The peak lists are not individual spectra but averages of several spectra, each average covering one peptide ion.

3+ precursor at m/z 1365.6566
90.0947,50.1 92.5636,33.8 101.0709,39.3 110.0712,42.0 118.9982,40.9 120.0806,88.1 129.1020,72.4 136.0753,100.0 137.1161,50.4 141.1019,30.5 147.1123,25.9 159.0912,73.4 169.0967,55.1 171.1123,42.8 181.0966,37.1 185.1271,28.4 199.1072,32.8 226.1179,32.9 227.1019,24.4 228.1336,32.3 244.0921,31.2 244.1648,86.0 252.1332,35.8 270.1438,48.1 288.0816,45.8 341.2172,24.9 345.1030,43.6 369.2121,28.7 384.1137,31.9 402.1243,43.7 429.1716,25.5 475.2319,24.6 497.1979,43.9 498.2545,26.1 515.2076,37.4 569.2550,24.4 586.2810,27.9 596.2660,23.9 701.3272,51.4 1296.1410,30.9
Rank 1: LGGN[+0.9840]GDVWLNANEYPTAVEFQLTQQTLNRYPECQPK
How sure: toss-up, 60%
Runners-up: none close
Fragment assignments:
147.1123	y1
244.1648	y2
475.2319	y4
701.3272	y6
1296.1410	y22++
171.1123	b2
228.1336	b3
515.2076	b6
129.1020	y1-H2O
497.1979	b6-H2O
596.2660	b7-H2O
181.0966	internal PT-H2O
199.1072	internal PT
226.1179	internal QP
227.1019	internal PE
244.0921	internal NE
252.1332	internal PTA-H2O
270.1438	internal PTA
288.0816	internal N[+0.9840]GD
345.1030	internal GN[+0.9840]GD
369.2121	internal PTAV
429.1716	internal NANE
498.2545	internal PTAVE
101.0709	immonium Q
120.0806	immonium F
136.0753	immonium Y
159.0912	immonium W

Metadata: The biological material was derived from Escherichia coli. Note that fragmentation was by HCD.